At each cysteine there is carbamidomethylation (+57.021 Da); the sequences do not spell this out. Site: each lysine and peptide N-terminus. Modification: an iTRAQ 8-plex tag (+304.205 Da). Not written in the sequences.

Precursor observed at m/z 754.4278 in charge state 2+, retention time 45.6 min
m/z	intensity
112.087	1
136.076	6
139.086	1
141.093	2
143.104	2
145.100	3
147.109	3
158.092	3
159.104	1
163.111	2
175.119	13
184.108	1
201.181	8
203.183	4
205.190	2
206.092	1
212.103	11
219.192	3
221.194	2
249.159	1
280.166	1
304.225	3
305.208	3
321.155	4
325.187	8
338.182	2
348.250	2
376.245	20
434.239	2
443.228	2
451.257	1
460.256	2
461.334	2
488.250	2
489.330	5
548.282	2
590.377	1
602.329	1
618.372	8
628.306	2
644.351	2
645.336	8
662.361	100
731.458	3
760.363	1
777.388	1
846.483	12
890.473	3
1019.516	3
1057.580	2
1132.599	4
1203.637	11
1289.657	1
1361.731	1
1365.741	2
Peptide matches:
1) ALELDPNLYR	90%
Elemental formula: C61[13C]7H110N17[15N]O20; Monoisotopic mass: 1506.8349 Da; Neutral mass: 1506.841 Da; Residues the ladder does not order: P6-N7
Labelled peaks: 112.087 is imm. R-NH3 | 136.076 is imm. Y | 158.092 is y1-NH3 | 175.119 is y1 | 184.108 is internal PN-CO | 212.103 is internal PN | 321.155 is y2-NH3 | 325.187 is internal PNL | 338.182 is y2 | 348.250 is a1 | 376.245 is b1 | 434.239 is y3-NH3 | 461.334 is a2 | 488.250 is internal PNLY | 489.330 is b2 | 548.282 is y4-NH3 | 590.377 is a3 | 618.372 is b3 | 645.336 is y5-NH3 | 662.361 is y5 | 731.458 is b4 | 760.363 is y6-NH3 | 777.388 is y6 | 846.483 is b5 | 890.473 is y7 | 1019.516 is y8 | 1057.580 is b7 | 1132.599 is y9

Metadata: Organism(s): Capra hircus. Digestion: trypsin. Data were collected on Q Exactive HF.